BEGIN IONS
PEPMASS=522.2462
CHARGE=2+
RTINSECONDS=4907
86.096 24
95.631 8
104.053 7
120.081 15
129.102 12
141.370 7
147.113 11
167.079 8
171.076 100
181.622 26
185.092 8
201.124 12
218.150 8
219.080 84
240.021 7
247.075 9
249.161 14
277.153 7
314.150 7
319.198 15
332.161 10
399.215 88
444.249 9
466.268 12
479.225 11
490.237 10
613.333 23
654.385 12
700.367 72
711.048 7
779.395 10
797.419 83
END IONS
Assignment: DMPSFFTAK
Estimated probability: 0.99
Modifications: none | Molecular formula: C48H70N10O14S | Theoretical neutral mass: 1042.4794 Da | Precursor error: -1.5 ppm | Cleavages seen: 7 of 8 | Cleavage: one end was not made by the enzyme | Order not shown by the fragments: D1-M2
Fragment ions: y1 (147.11), y2 (218.15), y3 (319.20), y4 (466.27), y5 (613.33), y6 (700.37), y7 (797.42), y7²⁺ (399.22), b2 (247.08), y1-H2O (129.10), y2-NH3 (201.12), a2 (219.08), internal PS (185.09), internal PSF-H2O (314.15), internal PSF (332.16), immonium M (104.05), immonium F (120.08)

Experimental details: The sample comes from Arabidopsis thaliana. The sample: genotype: DCS1 overexpression (YFP tag); treatment: immunoprecipitation bait DCS1 (YFP tag). Cleaved with trypsin. The mass spectrometer used was Orbitrap Fusion, with HCD as the fragmentation method.